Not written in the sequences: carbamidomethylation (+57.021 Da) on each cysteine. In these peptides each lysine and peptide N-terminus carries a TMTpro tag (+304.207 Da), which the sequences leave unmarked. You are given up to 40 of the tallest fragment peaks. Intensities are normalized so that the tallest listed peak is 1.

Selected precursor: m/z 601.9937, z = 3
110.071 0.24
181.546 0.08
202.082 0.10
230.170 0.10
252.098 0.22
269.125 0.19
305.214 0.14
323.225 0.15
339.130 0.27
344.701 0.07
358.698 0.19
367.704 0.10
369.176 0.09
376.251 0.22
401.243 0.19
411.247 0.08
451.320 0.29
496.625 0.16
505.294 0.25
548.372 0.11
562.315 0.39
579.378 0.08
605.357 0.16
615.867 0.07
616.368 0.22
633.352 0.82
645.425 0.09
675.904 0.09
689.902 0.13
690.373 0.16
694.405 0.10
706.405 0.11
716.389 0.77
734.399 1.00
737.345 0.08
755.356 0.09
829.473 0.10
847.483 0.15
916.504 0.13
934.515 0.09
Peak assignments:
whole tag: 305.21
y1: 451.32
y2: 579.38
y8(2+): 633.35
y3: 694.41
b4-18: 737.35
b4: 755.36
Candidate peptides:
- SM[Oxidation]ESIEIDQK - 99%
PTMs: oxidation on M2
Chemical formula: C64[13C]14H132N14[15N]4O27S
Calculated monoisotopic mass: 1802.9581 Da
Error: +0.6 ppm
Bond coverage: 5 of 9
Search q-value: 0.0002
Observed mass: 1802.959 Da
Order taken from the database: S1-M2, E3-S4, I5-I7

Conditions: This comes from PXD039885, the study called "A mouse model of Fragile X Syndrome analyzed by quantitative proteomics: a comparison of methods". In terms of species, the sample is from Mus musculus. Sample details: material: cerebellum; tmt mix: wild type and Fmr1 knockout. For digestion, trypsin was used. Spectra were recorded on Orbitrap Eclipse using HCD fragmentation.